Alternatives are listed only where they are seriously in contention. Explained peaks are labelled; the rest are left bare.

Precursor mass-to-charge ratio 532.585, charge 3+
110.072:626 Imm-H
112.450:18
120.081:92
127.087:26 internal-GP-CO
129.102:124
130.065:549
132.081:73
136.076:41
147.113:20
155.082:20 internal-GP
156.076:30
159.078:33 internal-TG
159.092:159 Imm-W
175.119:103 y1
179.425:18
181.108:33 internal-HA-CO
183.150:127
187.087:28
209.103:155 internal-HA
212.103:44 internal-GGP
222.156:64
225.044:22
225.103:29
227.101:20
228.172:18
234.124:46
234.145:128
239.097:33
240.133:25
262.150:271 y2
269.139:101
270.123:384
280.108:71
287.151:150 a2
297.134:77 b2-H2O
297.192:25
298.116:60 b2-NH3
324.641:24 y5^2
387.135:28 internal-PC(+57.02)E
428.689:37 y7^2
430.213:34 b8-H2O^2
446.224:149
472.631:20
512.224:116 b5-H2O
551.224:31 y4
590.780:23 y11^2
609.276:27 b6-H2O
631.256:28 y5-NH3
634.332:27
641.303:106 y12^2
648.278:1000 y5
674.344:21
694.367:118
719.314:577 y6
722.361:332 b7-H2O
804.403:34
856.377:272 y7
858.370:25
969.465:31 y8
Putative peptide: QWTGGPIHAPC(+57.02)ESR
Confidence: 0.99
Modified residues: carbamidomethylation on C11
Calculated mass: 1594.7311 Da
Cleavages seen: 9 of 13
Measured neutral mass: 1594.733 Da

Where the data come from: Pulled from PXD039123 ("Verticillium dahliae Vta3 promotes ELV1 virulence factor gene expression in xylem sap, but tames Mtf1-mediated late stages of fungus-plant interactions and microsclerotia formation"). This one is from Verticillium dahliae JR2. Sample details: strain: JR2; material: mycelium; medium: potato dextrose medium; time: 5 days growth; extract: GFP-Trap pull-down eluate. Proteins were subjected to digestion with trypsin. MS/MS acquired on Q Exactive HF. Fragments with a clear isotope pattern were recalculated as singly charged ions.